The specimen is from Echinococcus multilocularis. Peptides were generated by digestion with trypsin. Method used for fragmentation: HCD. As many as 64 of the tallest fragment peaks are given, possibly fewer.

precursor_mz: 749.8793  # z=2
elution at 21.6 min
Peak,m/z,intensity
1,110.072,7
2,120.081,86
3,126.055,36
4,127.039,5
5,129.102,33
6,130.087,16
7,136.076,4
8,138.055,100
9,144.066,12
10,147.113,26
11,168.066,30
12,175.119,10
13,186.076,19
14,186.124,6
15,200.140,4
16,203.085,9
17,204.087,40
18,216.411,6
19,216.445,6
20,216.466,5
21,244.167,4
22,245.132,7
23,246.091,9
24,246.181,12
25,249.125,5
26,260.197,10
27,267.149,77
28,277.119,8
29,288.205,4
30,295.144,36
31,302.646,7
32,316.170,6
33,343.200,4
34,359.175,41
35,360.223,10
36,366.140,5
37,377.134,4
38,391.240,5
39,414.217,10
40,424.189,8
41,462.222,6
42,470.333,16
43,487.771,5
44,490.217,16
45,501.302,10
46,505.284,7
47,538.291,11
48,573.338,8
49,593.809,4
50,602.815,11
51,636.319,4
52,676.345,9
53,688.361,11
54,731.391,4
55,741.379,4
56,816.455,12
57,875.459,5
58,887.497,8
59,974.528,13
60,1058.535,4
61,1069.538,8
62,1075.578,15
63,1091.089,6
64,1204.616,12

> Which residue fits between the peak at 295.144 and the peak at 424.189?
Gap: 129.045 | Match: glutamate (E) | Residue mass: 129.043

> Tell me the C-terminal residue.
K, that is, lysine.

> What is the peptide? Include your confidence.
FFETSAKDNVNVK [very high]

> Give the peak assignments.
120.081 = immonium F | 129.102 = y1-H2O | 130.087 = y1-NH3 | 147.113 = y1 | 200.140 = int. AK | 246.181 = y2 | 249.125 = int. FE-CO | 267.149 = a2 | 277.119 = int. FE | 295.144 = b2 | 343.200 = y3-NH3 | 360.223 = y3 | 424.189 = b3 | 487.771 = y9++ | 538.291 = y10++ | 573.338 = y5 | 593.809 = y11-H2O++ | 602.815 = y11++ | 676.345 = y12++ | 688.361 = y6 | 741.379 = p-NH3++ | 816.455 = y7 | 887.497 = y8 | 974.528 = y9 | 1058.535 = y10-NH3 | 1075.578 = y10 | 1204.616 = y11

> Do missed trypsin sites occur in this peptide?
Yes: after K7 (1 in all).

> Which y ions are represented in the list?
y1, y2, y3, y5, y6, y7, y8, y9, y10, y11 and y12.